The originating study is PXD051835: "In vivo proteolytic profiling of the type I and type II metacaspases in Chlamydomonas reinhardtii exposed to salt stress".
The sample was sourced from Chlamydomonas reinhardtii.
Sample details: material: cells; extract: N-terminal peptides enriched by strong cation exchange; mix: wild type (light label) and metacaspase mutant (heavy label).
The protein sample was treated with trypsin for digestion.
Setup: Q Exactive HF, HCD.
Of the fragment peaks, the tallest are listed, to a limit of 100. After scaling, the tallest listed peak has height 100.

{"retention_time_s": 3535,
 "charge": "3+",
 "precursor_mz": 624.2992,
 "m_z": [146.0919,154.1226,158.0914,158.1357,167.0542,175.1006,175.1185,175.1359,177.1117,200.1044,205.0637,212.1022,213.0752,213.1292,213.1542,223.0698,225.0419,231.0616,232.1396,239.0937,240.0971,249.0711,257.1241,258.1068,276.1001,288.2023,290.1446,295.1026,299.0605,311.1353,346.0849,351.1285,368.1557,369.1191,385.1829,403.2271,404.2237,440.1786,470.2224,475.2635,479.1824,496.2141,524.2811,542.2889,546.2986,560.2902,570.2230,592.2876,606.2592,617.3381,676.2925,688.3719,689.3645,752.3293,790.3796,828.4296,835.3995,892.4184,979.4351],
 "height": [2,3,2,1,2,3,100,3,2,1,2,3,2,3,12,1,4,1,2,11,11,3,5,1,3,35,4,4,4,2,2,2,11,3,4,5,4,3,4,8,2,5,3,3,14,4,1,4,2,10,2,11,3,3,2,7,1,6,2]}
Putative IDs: {"[Gln->pyro-Glu]-QQQQQQQVGM[Oxidation]AAAATAGR": 0.99}
Modified residues: cyclisation to pyroglutamate on the N-terminus and oxidation on M10 | Elemental formula: C74H123N27O28S | Precursor mass error: +0.3 ppm | Matched intensity: 59% | From protein: Polymerase nucleotidyl transferase domain-containing protein (CHLRE_12g552650v5, A0A2K3D616) | Residues: 1340-1357 | Organism: Chlamydomonas reinhardtii | Residues whose order the peaks leave open: Q1-Q2, Q7-G9, T15-A16
Peak assignments: 175.1185 y1+ | 232.1396 y2+ | 404.2237 y4+ | 475.2635 y5+ | 546.2986 y6+ | 617.3381 y7+ | 688.3719 y8+ | 835.3995 y9+ | 240.0971 b2+ | 368.1557 b3+ | 496.2141 b4+ | 752.3293 b6+ | 158.0914 y1-NH3+ | 828.4296 y10-CH4SO+ | 223.0698 b2-NH3+ | 351.1285 b3-NH3+ | 479.1824 b4-NH3+ | 606.2592 b5-H2O+ | 212.1022 a2+ | 205.0637 internal GM[Oxidation] | 257.1241 internal QQ | 276.1001 internal GM[Oxidation]A | 385.1829 internal QQQ